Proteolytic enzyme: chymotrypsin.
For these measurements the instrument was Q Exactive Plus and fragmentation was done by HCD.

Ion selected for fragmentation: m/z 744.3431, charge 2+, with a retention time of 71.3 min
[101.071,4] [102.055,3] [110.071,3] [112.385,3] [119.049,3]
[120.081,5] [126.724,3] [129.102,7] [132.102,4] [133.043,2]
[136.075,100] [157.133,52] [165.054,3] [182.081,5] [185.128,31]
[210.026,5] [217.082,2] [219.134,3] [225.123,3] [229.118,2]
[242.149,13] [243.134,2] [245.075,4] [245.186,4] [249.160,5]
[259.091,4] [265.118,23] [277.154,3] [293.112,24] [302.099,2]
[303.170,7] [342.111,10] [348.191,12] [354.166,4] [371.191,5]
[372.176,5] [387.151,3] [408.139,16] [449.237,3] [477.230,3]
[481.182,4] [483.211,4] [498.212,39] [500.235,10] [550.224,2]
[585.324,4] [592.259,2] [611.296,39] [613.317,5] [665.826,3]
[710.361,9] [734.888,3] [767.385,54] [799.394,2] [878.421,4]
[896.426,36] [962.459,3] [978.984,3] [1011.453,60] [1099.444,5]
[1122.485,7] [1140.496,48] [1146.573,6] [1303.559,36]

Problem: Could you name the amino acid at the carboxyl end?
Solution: The residue is tyrosine (Y).

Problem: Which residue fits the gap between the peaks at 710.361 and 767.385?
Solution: The step is 57.024; glycine (G) has residue mass 57.021 and matches it.

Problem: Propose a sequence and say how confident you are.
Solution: ALYEDEGVIRC[Carbamidomethyl]Y
Probability: 99%
Next best: -

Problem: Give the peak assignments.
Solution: imm(E) (102.06), imm(C(cam)) (133.04), imm(Y) (136.08), a2 (157.13), y1 (182.08), b2 (185.13), ED-CO internal (217.08), ED internal (245.08), LY-CO internal (249.16), YE-CO internal (265.12), LY internal (277.15), YE internal (293.11), DEG internal (302.10), y2 (342.11), b3 (348.19), YED internal (408.14), a4 (449.24), b4 (477.23), y3-NH3 (481.18), y3 (498.21), b5 (592.26), y4 (611.30), y5 (710.36), y6 (767.39), y7-H2O (878.42), y7 (896.43), y8 (1011.45), y9-H2O (1122.49), y9 (1140.50), b10 (1146.57), y10 (1303.56)

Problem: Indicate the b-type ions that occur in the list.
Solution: b2, b3, b4, b5 and b10.

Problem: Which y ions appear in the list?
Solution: y1, y2, y3, y4, y5, y6, y7, y8, y9 and y10.

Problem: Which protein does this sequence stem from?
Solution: NCK-interacting protein with SH3 domain (NCKIPSD, Q9NZQ3), residues 402 to 413.